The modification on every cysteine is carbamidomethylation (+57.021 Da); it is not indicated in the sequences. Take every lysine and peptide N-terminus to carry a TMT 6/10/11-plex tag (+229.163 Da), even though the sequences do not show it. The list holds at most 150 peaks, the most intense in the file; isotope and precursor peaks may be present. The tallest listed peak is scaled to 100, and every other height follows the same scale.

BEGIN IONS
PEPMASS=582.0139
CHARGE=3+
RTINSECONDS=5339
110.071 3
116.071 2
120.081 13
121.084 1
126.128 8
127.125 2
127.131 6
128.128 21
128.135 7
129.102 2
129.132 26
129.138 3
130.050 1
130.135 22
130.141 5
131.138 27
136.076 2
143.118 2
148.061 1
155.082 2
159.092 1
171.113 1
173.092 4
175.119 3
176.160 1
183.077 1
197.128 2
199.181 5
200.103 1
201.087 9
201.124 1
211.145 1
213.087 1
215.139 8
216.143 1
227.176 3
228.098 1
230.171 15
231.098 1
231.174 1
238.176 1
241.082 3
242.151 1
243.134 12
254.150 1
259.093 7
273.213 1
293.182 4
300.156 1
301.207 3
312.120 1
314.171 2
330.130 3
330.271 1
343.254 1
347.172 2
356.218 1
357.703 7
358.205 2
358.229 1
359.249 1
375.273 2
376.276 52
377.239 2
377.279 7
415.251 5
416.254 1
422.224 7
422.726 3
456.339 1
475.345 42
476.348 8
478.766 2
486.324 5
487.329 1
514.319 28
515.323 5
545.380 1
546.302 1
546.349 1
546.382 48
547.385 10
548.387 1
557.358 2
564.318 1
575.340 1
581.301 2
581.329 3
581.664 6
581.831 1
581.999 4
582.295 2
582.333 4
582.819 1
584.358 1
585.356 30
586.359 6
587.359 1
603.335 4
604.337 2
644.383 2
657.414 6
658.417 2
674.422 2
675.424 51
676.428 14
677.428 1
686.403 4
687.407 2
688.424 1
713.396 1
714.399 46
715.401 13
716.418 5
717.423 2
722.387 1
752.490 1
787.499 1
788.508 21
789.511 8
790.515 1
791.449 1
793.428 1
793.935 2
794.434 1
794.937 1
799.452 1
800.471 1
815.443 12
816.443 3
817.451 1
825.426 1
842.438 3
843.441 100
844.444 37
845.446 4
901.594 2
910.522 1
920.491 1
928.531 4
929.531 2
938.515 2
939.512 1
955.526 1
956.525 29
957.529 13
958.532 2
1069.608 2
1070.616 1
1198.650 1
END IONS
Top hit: AGGVAEEIIEAVK
Chance of being right: 99%
Also possible: -
Modifications: only the fixed ones
Molecular formula: C72[13C]8H136N16[15N]2O24
Theoretical neutral mass: 1743.0184 Da
Intensity explained: 86%
Cleavages seen: 12 of 12
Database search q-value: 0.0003
From protein: Diadenylate cyclase (dacA, Q31RM4)
Position in protein: 119-131
Observed mass: 1743.020 Da
Stretches of unproven order: none
Peak annotations: 376.28: y1 | 475.35: y2 | 238.18: y2 2+ | 546.38: y3 | 675.42: y4 | 788.51: y5 | 901.59: y6 | 301.21: b1 | 358.23: b2 | 415.25: b3 | 514.32: b4 | 585.36: b5 | 714.40: b6 | 843.44: b7 | 956.53: b8 | 1069.61: b9 | 1198.65: b10 | 359.25: y1-NH3 | 657.41: y4-H2O | 825.43: b7-H2O | 938.52: b8-H2O | 273.21: a1 | 486.32: a4 | 557.36: a5 | 686.40: a6 | 815.44: a7 | 928.53: a8 | 143.12: int(VA-CO) | 171.11: int(VA) | 173.09: int(AE-CO) | 183.08: int(AE-H2O) | 199.18: int(II-CO) | 201.09: int(AE) | 215.14: int(EI-CO) | 227.18: int(II) | 231.10: int(EE-CO) | 241.08: int(EE-H2O) | 243.13: int(EI) | 259.09: int(EE) | 300.16: int(VAE) | 312.12: int(AEE-H2O) | 314.17: int(IEA) | 330.13: int(AEE) | 356.22: int(EII) | 230.17: tag ion | 126.13: tag reporter | 127.13: tag reporter | 127.13: tag reporter | 128.13: tag reporter | 128.14: tag reporter | 129.13: tag reporter | 129.14: tag reporter | 130.14: tag reporter | 130.14: tag reporter | 131.14: tag reporter | 216.14: int(EI-CO) isotope | 231.17: tag ion isotope | 377.28: y1 isotope | 416.25: b3 isotope | 476.35: y2 isotope | 487.33: a4 isotope | 515.32: b4 isotope | 547.39: y3 isotope | 548.39: y3 2nd isotope | 586.36: b5 isotope | 587.36: b5 2nd isotope | 658.42: y4-H2O isotope | 676.43: y4 isotope | 677.43: y4 2nd isotope | 687.41: a6 isotope | 715.40: b6 isotope | 789.51: y5 isotope | 790.52: y5 2nd isotope | 816.44: a7 isotope | 817.45: a7 2nd isotope | 844.44: b7 isotope | 845.45: b7 2nd isotope | 929.53: a8 isotope | 939.51: b8-H2O isotope | 957.53: b8 isotope | 958.53: b8 2nd isotope | 1070.62: b9 isotope

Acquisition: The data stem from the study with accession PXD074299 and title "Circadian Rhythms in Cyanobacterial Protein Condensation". The analysed material came from Synechococcus elongatus PCC 7942 = FACHB-805. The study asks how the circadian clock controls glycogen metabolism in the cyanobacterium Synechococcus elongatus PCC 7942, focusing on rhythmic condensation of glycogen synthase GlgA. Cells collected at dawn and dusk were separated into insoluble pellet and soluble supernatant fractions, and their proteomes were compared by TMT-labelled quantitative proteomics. Sample conditions: strain: PCC 7942; time: dawn; extract: insoluble pellet fraction. Proteolytic enzyme: trypsin. Instrument used: Orbitrap Fusion Lumos. Fragmentation used: HCD.